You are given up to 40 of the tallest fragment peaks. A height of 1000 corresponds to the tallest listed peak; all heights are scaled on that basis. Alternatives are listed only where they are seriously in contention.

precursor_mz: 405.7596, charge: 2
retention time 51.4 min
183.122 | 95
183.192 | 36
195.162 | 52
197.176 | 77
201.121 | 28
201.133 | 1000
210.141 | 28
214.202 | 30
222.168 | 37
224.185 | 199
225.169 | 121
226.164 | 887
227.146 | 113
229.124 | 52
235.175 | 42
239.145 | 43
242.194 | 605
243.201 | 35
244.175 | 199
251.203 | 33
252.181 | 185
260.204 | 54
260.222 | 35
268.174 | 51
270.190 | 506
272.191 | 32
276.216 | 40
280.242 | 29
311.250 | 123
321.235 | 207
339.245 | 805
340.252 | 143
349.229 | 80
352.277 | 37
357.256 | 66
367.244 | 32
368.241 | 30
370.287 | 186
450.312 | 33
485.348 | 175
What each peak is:
357.256  y3 +LKP
485.348  y4 +K
201.121  a2
Best match: DLPKLKP
Reliability: 85%
Competing matches: none
PTMs: none | Elemental formula: C38H67N9O10 | Calculated mass: 809.5011 Da | Precursor error: +4.4 ppm | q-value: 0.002 | Precursor neutral mass: 809.505 Da | Residues whose order the peaks leave open: D1-P3, L5-P7

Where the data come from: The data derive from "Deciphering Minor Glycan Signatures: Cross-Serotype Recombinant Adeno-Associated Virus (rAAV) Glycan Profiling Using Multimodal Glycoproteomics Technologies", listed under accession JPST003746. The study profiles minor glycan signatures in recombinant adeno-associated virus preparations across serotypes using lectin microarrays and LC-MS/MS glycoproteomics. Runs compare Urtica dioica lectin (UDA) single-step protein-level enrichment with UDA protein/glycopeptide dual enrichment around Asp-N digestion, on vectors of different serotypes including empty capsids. Proteins were proteolysed with Asp-N. The peptides were measured on timsTOF fleX MALDI-2.